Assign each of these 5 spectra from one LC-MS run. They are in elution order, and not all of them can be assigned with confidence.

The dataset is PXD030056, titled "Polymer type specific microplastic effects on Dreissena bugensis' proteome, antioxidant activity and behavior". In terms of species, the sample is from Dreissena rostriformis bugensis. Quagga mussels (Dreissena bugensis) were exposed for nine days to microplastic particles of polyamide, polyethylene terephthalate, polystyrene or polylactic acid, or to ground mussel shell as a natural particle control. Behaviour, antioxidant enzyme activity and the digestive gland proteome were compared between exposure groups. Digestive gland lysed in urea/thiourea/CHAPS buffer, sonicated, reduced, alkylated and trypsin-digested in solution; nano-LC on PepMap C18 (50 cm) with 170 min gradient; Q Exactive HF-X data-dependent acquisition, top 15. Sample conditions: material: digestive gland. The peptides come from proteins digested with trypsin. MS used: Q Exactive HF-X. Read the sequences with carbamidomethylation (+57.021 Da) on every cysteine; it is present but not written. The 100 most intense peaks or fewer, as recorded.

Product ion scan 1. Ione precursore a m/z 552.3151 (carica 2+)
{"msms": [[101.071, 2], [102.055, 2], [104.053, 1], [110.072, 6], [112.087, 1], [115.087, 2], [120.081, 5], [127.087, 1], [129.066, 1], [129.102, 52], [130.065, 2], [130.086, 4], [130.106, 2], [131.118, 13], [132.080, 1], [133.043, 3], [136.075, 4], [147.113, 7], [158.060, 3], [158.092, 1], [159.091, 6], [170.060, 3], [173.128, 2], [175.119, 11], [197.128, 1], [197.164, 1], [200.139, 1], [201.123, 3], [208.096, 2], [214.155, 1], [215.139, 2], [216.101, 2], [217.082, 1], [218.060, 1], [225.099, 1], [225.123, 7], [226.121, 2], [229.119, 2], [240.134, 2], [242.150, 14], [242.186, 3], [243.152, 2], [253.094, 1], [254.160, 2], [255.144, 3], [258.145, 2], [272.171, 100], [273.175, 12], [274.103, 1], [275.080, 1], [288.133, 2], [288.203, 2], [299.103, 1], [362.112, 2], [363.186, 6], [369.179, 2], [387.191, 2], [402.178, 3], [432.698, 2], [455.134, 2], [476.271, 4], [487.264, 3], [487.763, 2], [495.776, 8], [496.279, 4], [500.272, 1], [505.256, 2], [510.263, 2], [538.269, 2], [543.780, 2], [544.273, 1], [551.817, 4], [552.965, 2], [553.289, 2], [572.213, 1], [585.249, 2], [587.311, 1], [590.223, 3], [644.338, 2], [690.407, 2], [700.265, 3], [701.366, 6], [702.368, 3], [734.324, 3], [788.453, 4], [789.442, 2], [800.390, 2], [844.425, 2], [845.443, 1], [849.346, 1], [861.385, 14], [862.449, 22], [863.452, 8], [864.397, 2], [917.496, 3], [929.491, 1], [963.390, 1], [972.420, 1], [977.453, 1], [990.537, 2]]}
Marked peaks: y(1) = 147.113, y(3) = 363.186, y(4) = 476.271, y(6) = 690.407, y(8) = 862.449, y(9) = 990.537, y(9)++ = 495.776, b(2) = 242.186, b(5)++ = 258.145, y(1)-H2O = 129.102, y(1)-NH3 = 130.086, y(9)-NH3++ = 487.264, immonium E = 102.055, y(1)-H2O isotope = 130.106, y(9)-NH3++ isotope = 487.763, y(9)++ isotope = 496.279, y(8) isotope = 863.452
Best hit: LKGDTILSEK
Reliability: probable, 85%
Also possible: none found
Error: -7.0 ppm
Measured neutral mass: 1102.616 Da

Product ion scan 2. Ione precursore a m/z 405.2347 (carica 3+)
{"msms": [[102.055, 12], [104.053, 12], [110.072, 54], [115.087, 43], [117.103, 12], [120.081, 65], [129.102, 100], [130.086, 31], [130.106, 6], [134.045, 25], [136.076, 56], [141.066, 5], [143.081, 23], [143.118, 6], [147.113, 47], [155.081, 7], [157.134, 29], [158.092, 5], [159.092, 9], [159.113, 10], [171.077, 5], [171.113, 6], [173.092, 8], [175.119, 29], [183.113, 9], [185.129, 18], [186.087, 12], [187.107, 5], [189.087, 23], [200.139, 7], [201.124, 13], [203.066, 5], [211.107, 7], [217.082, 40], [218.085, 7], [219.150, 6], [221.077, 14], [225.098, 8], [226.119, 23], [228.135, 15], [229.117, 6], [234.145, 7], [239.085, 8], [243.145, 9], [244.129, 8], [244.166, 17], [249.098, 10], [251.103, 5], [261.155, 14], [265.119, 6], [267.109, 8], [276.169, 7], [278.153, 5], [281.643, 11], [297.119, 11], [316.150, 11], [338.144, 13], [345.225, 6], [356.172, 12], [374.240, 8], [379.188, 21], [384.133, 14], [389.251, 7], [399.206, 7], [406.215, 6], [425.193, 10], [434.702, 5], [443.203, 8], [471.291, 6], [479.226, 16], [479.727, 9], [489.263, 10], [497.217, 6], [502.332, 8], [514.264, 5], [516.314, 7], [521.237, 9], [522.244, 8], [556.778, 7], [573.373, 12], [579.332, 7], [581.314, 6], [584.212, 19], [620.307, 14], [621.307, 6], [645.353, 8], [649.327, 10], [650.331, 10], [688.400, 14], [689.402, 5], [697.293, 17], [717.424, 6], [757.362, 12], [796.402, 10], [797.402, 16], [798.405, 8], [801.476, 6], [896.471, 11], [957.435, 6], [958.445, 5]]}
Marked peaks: y(1) = 175.119, y(6) = 688.400, y(7) = 801.476, b(2) = 185.129, y(1)-NH3 = 158.092, y(4)-NH3 = 471.291, a(2) = 157.134, immonium E = 102.055, y(6) isotope = 689.402
Best hit: AINNIEATVIR
Reliability: possible, 60%
Also possible: none found
Measured neutral mass: 1212.682 Da

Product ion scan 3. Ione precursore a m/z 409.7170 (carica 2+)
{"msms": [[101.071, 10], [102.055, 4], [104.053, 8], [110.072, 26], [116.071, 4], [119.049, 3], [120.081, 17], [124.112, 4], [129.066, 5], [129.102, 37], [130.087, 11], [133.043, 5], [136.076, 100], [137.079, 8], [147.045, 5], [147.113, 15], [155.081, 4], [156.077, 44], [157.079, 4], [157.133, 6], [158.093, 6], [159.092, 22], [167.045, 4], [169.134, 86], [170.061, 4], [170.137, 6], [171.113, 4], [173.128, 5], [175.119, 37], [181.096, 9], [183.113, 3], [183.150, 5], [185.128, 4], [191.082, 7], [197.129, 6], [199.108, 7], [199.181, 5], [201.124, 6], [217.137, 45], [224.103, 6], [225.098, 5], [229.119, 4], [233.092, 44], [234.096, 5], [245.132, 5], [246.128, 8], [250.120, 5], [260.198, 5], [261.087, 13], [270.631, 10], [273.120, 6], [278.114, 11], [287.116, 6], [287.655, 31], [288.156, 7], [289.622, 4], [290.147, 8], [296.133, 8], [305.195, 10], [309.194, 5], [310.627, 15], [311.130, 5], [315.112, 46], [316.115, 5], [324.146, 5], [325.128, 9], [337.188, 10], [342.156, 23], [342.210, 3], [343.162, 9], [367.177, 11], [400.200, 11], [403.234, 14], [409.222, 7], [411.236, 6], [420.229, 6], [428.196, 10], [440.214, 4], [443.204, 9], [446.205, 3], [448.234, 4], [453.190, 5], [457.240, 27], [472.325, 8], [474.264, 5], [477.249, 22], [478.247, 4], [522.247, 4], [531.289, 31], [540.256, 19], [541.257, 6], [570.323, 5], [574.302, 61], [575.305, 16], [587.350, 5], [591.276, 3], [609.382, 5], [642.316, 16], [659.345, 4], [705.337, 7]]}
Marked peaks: y(1) = 147.113, y(2) = 260.198, y(3) = 420.229, y(4) = 477.249, y(5) = 574.302, y(5)++ = 287.655, y(6) = 705.337, b(2) = 245.132, y(1)-H2O = 129.102, y(1)-NH3 = 130.087, a(2) = 217.137, immonium M = 104.053, immonium C(cam) = 133.043, y(5)++ isotope = 288.156, y(5) isotope = 575.305
Best hit: LMPGCIK
Reliability: probable, 95%
Also possible: none found
Error: +0.5 ppm
Measured neutral mass: 817.419 Da
Another precursor seems to contribute: KVNDLQGALDR [z=3] - y(1) = 175.119, y(2) = 290.147, b(4) = 457.240, y(4) = 474.264, y(5) = 531.289, b(5) = 570.323, y(6) = 659.345

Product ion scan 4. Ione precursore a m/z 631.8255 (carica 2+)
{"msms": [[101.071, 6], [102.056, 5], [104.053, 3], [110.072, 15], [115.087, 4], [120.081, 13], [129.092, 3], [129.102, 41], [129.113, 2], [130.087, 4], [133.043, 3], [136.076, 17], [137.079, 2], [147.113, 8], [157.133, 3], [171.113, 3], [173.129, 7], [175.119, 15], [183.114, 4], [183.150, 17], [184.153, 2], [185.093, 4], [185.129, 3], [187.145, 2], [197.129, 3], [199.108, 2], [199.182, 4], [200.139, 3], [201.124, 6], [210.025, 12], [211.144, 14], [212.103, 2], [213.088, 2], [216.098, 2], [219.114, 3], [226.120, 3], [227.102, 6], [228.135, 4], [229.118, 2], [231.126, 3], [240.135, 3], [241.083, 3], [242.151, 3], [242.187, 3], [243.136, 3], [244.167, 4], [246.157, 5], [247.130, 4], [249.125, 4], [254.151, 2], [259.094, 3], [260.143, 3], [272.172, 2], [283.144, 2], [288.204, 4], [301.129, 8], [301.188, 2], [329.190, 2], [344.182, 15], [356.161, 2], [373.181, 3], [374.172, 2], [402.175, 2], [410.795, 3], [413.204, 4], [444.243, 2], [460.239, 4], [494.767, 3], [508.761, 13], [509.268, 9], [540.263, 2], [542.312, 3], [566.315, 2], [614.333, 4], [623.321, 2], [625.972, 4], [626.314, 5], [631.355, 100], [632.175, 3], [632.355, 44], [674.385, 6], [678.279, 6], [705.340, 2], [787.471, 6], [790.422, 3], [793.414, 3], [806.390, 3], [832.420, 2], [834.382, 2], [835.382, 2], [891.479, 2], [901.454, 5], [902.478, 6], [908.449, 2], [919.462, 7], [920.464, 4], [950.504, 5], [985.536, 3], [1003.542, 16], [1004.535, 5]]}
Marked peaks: y(2) = 247.130, y(3) = 344.182, b(2) = 242.187, b(4) = 542.312, b(6) = 790.422, b(7) = 919.462, b(7)++ = 460.239, b(8)++ = 508.761, y(2)-H2O = 229.118, b(7)-H2O = 901.454, a(7) = 891.479, precursor-NH3++ = 623.321, internal-FEP-H2O = 356.161, internal-FEP = 374.172, internal-HYT = 402.175, immonium E = 102.056, immonium H = 110.072, immonium F = 120.081, immonium Y = 136.076, immonium Y isotope = 137.079, b(7) isotope = 920.464
Best hit: LKHYTFEPLD
Reliability: possible, 40%
Also possible: none found
Measured neutral mass: 1261.636 Da

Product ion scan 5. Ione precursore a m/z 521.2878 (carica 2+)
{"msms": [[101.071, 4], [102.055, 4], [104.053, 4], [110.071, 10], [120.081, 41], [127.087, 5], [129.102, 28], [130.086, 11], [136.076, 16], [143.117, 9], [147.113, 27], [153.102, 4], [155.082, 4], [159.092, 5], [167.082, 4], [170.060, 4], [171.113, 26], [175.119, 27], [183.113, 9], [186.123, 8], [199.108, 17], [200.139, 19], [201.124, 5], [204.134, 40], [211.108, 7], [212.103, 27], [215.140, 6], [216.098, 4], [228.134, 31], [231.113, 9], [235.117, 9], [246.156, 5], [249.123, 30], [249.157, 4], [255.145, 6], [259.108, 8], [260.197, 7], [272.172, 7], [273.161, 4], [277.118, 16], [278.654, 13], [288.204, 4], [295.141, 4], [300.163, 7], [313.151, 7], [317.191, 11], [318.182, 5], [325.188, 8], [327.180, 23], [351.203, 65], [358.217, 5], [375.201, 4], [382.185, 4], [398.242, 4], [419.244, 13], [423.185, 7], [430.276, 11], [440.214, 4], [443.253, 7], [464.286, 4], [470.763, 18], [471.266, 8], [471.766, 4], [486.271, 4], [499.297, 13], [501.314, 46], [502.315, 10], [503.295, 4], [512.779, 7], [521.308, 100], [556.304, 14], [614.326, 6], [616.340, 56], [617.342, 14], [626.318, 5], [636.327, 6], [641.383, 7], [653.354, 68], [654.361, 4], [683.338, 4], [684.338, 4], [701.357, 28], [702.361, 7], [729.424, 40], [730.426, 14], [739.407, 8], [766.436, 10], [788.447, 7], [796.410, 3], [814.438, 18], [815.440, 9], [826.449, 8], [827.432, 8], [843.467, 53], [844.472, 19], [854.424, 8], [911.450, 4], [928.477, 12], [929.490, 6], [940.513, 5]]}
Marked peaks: y(1) = 175.119, y(2) = 272.172, y(4) = 499.297, y(5) = 614.326, y(6) = 701.357, y(7) = 814.438, y(8) = 928.477, b(2) = 228.134, y(2)-NH3 = 255.145, y(6)-H2O = 683.338, y(8)-NH3 = 911.450, b(2)-NH3 = 211.108, a(2) = 200.139, precursor-NH3++ = 512.779, y(6) isotope = 702.361, y(7) isotope = 815.440
Best hit: INISDNLPR
Reliability: confident, 98%
Also possible: none found
Error: -0.4 ppm
Measured neutral mass: 1040.561 Da